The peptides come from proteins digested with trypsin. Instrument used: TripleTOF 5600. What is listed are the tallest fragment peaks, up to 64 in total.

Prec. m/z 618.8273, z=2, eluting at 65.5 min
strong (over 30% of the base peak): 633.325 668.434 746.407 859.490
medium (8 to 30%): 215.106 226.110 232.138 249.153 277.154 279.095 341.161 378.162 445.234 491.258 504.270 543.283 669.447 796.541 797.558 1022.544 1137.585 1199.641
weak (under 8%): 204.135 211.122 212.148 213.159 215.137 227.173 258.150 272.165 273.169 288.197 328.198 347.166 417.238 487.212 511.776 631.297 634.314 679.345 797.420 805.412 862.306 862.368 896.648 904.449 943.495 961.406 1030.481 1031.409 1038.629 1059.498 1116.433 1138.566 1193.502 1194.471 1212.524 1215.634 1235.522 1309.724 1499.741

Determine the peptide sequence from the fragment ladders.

The uncharged mass of the precursor at m/z 618.8273 (2+) is 1235.640 Da.

Start at 19.018 (water plus a proton) and follow the y series from the C-terminus:
y ion 417.238: +398.220 = residues left unassigned
y ion 504.270: +87.032 = S
y ion 633.325: +129.055 = E
y ion 746.407: +113.082 = L/I
y ion 859.490: +113.083 = L/I
y ion 1022.544: +163.054 = Y
y ion 1137.585: +115.041 = D
Whole peptide (MH+) minus the last y ion: 99.06 = V

Series: b; read from: N-terminus; start: a proton (1.007):
b2 215.106: +214.099 = perhaps D + V (order unknown)
b3 378.162: +163.056 = Y
b4 491.258: +113.096 = L/I

These steps get as far as VDYLLES[gap 398.220], leaving the gaps open. Leu and Ile weigh the same, so both are written L.

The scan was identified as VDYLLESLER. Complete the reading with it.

Gap 398.220 -> LER (398.228)
Whole peptide: calculated 1235.640 Da, measured 1235.640.

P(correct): 99%
Peak annotations:
417.238	y3
504.270	y4
633.325	y5
746.407	y6
859.490	y7
1022.544	y8
511.776	y8²⁺
1137.585	y9
215.106	b2
378.162	b3
491.258	b4
277.154	internal-YL